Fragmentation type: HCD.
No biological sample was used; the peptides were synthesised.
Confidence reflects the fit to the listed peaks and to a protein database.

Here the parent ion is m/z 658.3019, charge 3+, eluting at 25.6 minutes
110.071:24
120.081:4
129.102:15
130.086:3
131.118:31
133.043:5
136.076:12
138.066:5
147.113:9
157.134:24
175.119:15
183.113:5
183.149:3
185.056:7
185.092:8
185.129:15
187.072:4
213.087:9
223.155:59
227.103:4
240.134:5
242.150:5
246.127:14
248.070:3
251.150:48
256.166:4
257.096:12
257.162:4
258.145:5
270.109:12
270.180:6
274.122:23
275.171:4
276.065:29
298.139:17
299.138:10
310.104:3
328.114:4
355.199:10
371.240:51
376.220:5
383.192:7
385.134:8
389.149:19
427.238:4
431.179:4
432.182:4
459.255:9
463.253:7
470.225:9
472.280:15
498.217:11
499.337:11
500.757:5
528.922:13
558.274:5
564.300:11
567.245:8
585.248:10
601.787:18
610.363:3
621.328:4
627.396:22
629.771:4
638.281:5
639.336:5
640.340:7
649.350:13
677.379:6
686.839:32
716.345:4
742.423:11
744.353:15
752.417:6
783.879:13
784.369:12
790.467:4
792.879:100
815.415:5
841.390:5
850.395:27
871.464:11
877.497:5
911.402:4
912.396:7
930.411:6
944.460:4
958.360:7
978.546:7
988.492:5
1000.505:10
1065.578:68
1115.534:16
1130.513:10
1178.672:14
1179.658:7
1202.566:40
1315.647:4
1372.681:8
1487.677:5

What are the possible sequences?
LC[Carbamidomethyl]DPDGLSDEEDQKPVR
Estimated probability: 0.99

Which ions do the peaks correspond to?
y1 175.119 | y3 371.240 | y4 499.337 | y5 627.396 | y6 742.423 | y7 871.464 | y8 1000.505 | y8²⁺ 500.757 | y9 1115.534 | y9²⁺ 558.274 | y10 1202.566 | y10²⁺ 601.787 | y11 1315.647 | y12 1372.681 | y12²⁺ 686.839 | y13²⁺ 744.353 | y14²⁺ 792.879 | y14³⁺ 528.922 | y15²⁺ 850.395 | y16²⁺ 930.411 | b2 274.122 | b3 389.149 | y2-NH3 257.162 | y5-NH3 610.363 | y14-H2O²⁺ 783.879 | y14-NH3²⁺ 784.369 | y15-H2O²⁺ 841.390 | a2 246.127 | internal DP-CO 185.092 | internal DP 213.087 | internal GLS-H2O 240.134 | internal C[Carbamidomethyl]D-CO 248.070 | internal GLS 258.145 | internal PDG 270.109 | internal C[Carbamidomethyl]D 276.065 | internal DPD 328.114 | internal PDGL 383.192 | internal DPDG 385.134 | internal PDGLS 470.225 | internal PDGLSD 585.248 | imm(C(cam)) 133.043